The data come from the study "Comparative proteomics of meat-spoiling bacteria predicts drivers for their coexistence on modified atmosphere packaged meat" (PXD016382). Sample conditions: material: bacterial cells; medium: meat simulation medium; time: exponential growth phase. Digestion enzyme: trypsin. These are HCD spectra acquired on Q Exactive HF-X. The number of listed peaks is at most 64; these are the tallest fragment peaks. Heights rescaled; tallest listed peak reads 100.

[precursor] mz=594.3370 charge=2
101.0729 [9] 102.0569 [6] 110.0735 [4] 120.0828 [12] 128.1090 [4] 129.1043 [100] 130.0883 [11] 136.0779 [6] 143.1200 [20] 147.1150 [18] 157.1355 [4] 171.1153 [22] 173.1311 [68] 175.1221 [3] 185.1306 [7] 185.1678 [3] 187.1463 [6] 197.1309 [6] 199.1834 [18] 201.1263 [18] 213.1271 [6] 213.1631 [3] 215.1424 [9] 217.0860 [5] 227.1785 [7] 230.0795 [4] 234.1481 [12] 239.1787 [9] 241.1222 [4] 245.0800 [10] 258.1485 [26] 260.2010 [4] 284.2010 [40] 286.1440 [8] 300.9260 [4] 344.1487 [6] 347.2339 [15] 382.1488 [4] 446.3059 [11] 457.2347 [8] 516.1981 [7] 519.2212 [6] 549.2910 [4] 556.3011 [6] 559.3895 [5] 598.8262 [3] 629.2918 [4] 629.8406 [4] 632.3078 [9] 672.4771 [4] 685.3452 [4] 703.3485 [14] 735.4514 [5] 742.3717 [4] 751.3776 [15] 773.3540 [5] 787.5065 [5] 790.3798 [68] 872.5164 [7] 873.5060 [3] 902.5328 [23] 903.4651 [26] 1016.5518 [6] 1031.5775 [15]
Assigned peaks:
147.1150 y1 +K
234.1481 y2 +S
347.2339 y3 +L
446.3059 y4 +V
559.3895 y5 +I
672.4771 y6 +L
787.5065 y7 +D
902.5328 y8 +D
1031.5775 y9 +E
286.1440 b2 +[+57.0215]-VE
516.1981 b4 +DD
629.2918 b5 +L
742.3717 b6 +I
130.0883 y1-NH3
129.1043 a1
258.1485 a2
344.1487 internal DDL
457.2347 internal DDLI
102.0569 imm. E
Proposed peptide: [+57.0215]-VEDDLIVLSK - 90%
Elemental formula: C52H90N12O19
Monoisotopic mass: 1186.6445 Da
Backbone bonds with an ion: 9 of 9
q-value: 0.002
Source protein: 30S ribosomal protein S1 (rpfA, A0A1D2LUN4)
Organism: Brochothrix thermosphacta
Precursor neutral mass: 1186.659 Da
Order not shown by the fragments: none